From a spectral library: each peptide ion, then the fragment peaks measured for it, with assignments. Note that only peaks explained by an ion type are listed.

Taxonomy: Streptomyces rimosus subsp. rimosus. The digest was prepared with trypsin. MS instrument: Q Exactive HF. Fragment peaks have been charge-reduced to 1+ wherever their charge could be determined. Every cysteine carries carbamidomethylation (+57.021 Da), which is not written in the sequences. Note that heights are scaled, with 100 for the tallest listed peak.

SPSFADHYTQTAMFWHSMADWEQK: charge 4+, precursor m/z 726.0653
```
1. 207.113 | 18 [int(SF-28)]
2. 219.114 | 9 [int(FA)]
3. 225.099 | 7 [int(HS)]
4. 230.114 | 7 [int(TQ)]
5. 235.108 | 8 [int(SF)]
6. 254.115 | 11 [b3-18]
7. 257.162 | 18 [y2-18]
8. 258.145 | 31 [y2-17]
9. 272.127 | 12 [b3]
10. 275.172 | 23 [y2]
11. 386.205 | 14 [y3-18]
12. 404.214 | 8 [y3]
13. 518.227 | 7 [int(PSFAD)]
14. 530.238 | 9 [int(HYTQ)]
15. 573.268 | 9 [y4-17]
16. 590.297 | 35 [y4]
17. 655.286 | 18 [int(PSFADH)]
18. 705.325 | 15 [y5]
19. 714.320 | 7 [a7]
20. 724.308 | 8 [b7-18]
21. 742.316 | 16 [b7]
22. 776.358 | 22 [y6]
23. 994.432 | 83 [y8]
24. 1113.476 | 27 [y9-18]
25. 1131.493 | 100 [y9]
26. 1156.483 | 7 [b20(2+)]
27. 1217.520 | 5 [b11-18]
28. 1235.533 | 6 [b11]
29. 1300.555 | 9 [y10-17]
30. 1306.570 | 7 [b12]
31. 1317.572 | 33 [y10]
32. 1407.602 | 7 [y23(2+)]
33. 1464.639 | 23 [y11]
34. 1595.677 | 15 [y12]
35. 1877.818 | 7 [y15-18]
36. 1978.867 | 5 [y16-18]
37. 1996.871 | 21 [y16]
38. 2159.933 | 12 [y17]
39. 2699.155 | 11 [y22-18]
40. 2717.167 | 55 [y22]
```
Match confidence: 0.99

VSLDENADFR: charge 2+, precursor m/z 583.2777
```
1. 84.045 | 5 [E-18 immonium]
2. 86.097 | 100 [L/I immonium]
3. 87.056 | 2 [N immonium]
4. 88.040 | 2 [D immonium]
5. 102.055 | 5 [E immonium]
6. 112.087 | 3 [R-17 immonium]
7. 120.081 | 6 [F immonium]
8. 158.092 | 5 [y1-17]
9. 159.113 | 33 [a2]
10. 169.098 | 8 [b2-18]
11. 173.129 | 33 [int(SL-28)]
12. 175.120 | 28 [y1]
13. 183.112 | 4 [int(SL-18)]
14. 186.087 | 3 [int(NA)]
15. 187.108 | 32 [b2]
16. 201.124 | 21 [int(SL)]
17. 217.082 | 2 [int(DE-28)]
18. 229.118 | 8 [int(LD)]
19. 245.076 | 5 [int(DE)]
20. 282.182 | 7 [b3-18]
21. 316.151 | 9 [int(SLD)]
22. 322.188 | 91 [y2]
23. 359.117 | 3 [int(DEN)]
24. 415.219 | 2 [b4]
25. 419.205 | 2 [y3-18]
26. 437.214 | 19 [y3]
27. 508.252 | 7 [y4]
28. 605.267 | 2 [y5-17]
29. 622.295 | 30 [y5]
30. 733.325 | 4 [y6-18]
31. 734.315 | 3 [y6-17]
32. 751.338 | 54 [y6]
33. 848.353 | 3 [y7-18]
34. 849.342 | 4 [y7-17]
35. 866.365 | 96 [y7]
36. 979.452 | 42 [y8]
37. 1066.481 | 52 [y9]
```
Match confidence: 0.99

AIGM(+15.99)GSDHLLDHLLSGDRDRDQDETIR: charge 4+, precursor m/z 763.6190
```
1. 242.151 | 9 [b3]
2. 389.251 | 2 [y3]
3. 518.297 | 8 [y4]
4. 643.817 | 2 [y10-17(2+)]
5. 756.392 | 4 [y19(3+)]
6. 761.377 | 4 [y6]
7. 838.409 | 4 [y14(2+)]
8. 840.418 | 3 [y21(3+)]
9. 956.460 | 11 [y25(3+)]
10. 1032.510 | 5 [y8]
11. 1126.541 | 3 [b11]
12. 1303.639 | 11 [y10]
13. 1658.786 | 4 [y14-17]
14. 1907.939 | 11 [y16-18]
15. 1925.942 | 48 [y16]
16. 2154.062 | 8 [y18]
17. 2386.198 | 7 [y20-18]
18. 2404.198 | 37 [y20]
19. 2501.216 | 3 [y21-18]
20. 2645.272 | 15 [y23-18]
21. 2663.285 | 45 [y23]
22. 2746.316 | 7 [y24-64]
23. 2803.337 | 100 [y25-64]
24. 2810.323 | 9 [y24]
25. 2849.335 | 14 [y25-18]
26. 2867.339 | 53 [y25]
27. 2916.416 | 10 [y26-64]
28. 2980.449 | 11 [y26]
```
Match confidence: 0.99